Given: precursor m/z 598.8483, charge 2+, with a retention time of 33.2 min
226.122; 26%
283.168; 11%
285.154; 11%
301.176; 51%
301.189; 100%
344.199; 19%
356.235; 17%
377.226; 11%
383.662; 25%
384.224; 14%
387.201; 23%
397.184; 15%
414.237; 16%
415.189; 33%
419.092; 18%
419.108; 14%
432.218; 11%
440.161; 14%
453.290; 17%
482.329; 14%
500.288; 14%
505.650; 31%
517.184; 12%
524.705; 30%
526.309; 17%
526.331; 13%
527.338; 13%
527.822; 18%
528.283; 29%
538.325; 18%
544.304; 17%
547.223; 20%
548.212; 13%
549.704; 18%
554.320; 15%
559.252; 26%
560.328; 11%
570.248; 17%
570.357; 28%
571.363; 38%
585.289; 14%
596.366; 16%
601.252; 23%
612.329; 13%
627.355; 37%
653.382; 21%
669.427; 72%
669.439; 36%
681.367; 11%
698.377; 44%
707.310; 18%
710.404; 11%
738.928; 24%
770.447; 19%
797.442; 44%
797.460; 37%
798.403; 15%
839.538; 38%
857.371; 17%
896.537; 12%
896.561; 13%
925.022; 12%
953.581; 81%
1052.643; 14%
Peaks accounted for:
- y3+ +PGK, 301.189
- y6+ +AVV, 570.357
- y7+ +V, 669.427
- y9+ +GI, 839.538
- y10+ +G, 896.561
- y11+ +G, 953.581
- y12+ +V, 1052.643
- b6+, 415.189
- b7+ +I, 528.283
- b8+ +V, 627.355
- b9+ +A, 698.377
- b10+ +V, 797.460
- b11+ +V, 896.537
- b3-H2O+, 226.122
- b6-H2O+, 397.184
- a6+, 387.201
- a7+, 500.288
Match: SGVGGGIVAVVPGK - 0.90
Share of listed intensity explained: 41% | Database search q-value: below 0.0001 | Protein: Glutaminase (glsA, B8GYE8) | Residues: 258-271 | Organism: Caulobacter vibrioides

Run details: Source organism: Caulobacter vibrioides NA1000. Experimental condition: strain: NA1000; medium: PYE. Proteins were cut into peptides with trypsin. The instrument was timsTOF Pro.